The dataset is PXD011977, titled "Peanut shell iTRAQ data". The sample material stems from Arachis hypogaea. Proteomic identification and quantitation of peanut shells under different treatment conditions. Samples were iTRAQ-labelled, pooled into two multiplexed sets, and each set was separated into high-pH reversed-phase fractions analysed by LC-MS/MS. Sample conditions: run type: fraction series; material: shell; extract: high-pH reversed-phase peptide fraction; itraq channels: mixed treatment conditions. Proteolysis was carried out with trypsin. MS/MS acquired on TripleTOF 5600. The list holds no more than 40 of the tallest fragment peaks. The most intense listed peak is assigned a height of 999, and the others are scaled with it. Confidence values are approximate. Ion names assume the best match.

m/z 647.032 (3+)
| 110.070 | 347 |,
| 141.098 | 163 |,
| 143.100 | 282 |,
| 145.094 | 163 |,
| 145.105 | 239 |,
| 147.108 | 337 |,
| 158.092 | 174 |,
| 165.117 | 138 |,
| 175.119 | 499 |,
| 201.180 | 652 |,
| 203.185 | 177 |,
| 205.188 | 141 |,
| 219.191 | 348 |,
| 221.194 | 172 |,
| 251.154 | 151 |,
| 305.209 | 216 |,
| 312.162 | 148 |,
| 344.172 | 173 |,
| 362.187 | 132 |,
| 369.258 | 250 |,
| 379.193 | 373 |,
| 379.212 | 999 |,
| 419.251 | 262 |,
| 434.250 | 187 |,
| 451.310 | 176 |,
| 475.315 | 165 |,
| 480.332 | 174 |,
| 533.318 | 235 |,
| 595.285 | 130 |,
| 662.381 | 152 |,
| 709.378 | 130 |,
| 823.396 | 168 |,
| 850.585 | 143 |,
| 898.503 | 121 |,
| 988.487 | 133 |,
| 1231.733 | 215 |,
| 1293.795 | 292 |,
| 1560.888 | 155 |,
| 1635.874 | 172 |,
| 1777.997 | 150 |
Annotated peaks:
175.119	y1
379.212	y3
595.285	y5
823.396	y7
369.258	b1^2
850.585	b2
1231.733	b5
1560.888	b8
158.092	y1-NH3
362.187	y3-NH3
110.070	immonium H
Rank 1: [iTRAQ8plex]-K[iTRAQ8plex]LHEDLTN[Deamidated]GFR - near certain, 99%
Calculated monoisotopic mass: 1938.0784 Da | Bond coverage: 7 of 10 | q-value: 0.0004 | From protein: V-type proton ATPase catalytic subunit A (Ahy_A04g021649, A0A445DLJ6) | Position in protein: 690-700 | Species: Arachis hypogaea | Measured neutral mass: 1938.074 Da